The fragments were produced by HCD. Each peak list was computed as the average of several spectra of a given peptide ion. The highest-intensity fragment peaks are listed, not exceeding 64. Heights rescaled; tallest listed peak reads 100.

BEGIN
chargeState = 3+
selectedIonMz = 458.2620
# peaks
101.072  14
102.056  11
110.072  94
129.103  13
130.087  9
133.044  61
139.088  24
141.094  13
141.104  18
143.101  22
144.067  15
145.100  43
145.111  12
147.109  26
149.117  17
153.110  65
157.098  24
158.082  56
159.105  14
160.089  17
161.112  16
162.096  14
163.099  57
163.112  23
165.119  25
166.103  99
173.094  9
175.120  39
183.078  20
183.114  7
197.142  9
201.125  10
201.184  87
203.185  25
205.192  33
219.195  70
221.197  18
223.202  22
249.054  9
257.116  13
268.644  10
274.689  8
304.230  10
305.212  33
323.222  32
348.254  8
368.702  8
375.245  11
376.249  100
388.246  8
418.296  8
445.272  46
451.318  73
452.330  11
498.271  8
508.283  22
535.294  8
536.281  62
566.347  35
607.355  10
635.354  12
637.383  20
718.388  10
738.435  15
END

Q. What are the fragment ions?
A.
451.318 y1+
566.347 y2+
637.383 y3+
738.435 y4+
376.249 b1+
536.281 b2+
635.354 b3+
718.388 b4-H2O+
348.254 a1+
508.283 a2+
607.355 a3+
133.044 imm C(cam)
305.212 tag ion
452.330 y1+ isotope

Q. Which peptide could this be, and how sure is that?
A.
#1 [+304.2054]-AC[+57.0215]VTADK[+304.2054] - 99%

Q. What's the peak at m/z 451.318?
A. m/z 451.318 is identified as y1+, representing the last residue (K), charge 1+.